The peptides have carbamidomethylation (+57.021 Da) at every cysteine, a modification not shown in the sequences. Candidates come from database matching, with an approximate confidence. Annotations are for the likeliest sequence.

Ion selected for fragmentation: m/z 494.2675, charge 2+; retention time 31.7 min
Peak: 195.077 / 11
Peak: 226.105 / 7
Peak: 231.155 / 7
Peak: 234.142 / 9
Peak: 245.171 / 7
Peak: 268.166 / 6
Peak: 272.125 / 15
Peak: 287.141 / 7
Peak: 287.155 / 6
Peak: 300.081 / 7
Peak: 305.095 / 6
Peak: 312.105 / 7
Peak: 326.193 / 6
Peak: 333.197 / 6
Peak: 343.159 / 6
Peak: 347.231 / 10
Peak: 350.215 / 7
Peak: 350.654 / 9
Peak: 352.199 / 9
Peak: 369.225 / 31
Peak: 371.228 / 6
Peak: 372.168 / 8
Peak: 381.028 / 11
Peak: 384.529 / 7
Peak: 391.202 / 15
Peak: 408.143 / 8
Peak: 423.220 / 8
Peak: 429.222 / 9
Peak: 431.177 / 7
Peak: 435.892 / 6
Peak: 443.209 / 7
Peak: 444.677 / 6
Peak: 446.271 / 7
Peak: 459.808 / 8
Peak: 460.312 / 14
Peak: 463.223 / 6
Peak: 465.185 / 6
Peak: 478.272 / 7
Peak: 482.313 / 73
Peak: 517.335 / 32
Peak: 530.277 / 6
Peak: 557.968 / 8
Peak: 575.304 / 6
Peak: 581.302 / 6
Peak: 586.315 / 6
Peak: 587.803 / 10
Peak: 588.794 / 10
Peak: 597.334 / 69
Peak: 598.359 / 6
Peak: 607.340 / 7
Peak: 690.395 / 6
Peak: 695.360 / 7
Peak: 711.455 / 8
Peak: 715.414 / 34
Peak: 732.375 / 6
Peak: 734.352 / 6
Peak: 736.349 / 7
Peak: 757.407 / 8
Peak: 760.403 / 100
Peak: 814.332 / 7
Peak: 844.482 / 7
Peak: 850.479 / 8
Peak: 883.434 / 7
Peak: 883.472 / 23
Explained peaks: 369.23 = y_3 +PPR, 482.31 = y_4 +L, 597.33 = y_5 +D, 760.40 = y_6 +Y, 391.20 = b_3 +NLY, 352.20 = y_3-NH3
Candidate: NLYDLPPR, probability 0.99
Elemental formula: C45H70N12O13
Theoretical neutral mass: 986.5185 Da
Mass error: +1.9 ppm
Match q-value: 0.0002
Source protein: Glutamine synthetase (glnA, A0A0H3C9D7)
Protein's organism: Caulobacter vibrioides
Residues whose order the peaks leave open: N1-L2, P6-R8

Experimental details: Sample origin: Caulobacter vibrioides NA1000. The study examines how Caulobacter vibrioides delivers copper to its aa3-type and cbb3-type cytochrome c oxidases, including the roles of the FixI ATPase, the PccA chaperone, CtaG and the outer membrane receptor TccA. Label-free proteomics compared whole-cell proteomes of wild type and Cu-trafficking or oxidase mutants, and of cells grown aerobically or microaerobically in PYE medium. Sample conditions: strain: NA1000; material: whole cells. Proteins were subjected to digestion with trypsin. Mass spectrometer used: timsTOF Pro.